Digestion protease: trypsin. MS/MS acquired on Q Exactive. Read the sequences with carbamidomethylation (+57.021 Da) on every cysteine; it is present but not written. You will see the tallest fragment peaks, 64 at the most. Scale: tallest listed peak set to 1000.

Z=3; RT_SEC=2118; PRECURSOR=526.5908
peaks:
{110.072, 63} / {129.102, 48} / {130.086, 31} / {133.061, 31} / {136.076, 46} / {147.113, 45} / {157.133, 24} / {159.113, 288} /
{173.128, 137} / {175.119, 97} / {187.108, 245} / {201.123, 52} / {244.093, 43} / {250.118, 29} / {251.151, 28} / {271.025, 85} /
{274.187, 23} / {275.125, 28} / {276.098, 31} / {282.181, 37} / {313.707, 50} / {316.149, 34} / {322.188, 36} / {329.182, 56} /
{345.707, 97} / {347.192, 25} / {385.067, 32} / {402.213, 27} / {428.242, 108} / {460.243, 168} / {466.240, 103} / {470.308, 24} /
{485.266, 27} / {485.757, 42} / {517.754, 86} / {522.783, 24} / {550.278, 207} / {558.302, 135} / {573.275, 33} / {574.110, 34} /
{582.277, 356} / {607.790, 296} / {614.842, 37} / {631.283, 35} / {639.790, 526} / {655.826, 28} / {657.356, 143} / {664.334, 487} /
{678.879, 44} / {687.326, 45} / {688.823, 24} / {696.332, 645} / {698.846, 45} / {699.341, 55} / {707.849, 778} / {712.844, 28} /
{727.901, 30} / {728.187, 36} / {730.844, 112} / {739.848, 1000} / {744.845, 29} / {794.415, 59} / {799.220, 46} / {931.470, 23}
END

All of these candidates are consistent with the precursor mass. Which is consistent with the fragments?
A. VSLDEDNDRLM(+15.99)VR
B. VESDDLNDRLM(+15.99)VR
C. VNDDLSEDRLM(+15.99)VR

A. Matched b and y ions by option: 10 for A, 6 for B and 4 for C.

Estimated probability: 99%
Identified fragments:
739.848 → y12(2+)
707.849 → y12-CH4SO(2+)
696.332 → y11(2+)
639.790 → y10(2+)
664.334 → y11-CH4SO(2+)
582.277 → y9(2+)
607.790 → y10-CH4SO(2+)
159.113 → a2
187.108 → b2
550.278 → y9-CH4SO(2+)
460.243 → y7(2+)
173.128 → int(SL-CO)
730.844 → y12-H2O(2+)
428.242 → y7-CH4SO(2+)
175.119 → y1
345.707 → y5(2+)
517.754 → y8(2+)
201.123 → int(SL)
313.707 → y5-CH4SO(2+)
687.326 → y11-H2O(2+)
485.757 → y8-CH4SO(2+)
282.181 → b3-H2O
631.283 → y10-NH3(2+)
316.149 → int(SLD)
573.275 → y9-H2O(2+)
470.308 → y4-CH4SO
274.187 → y2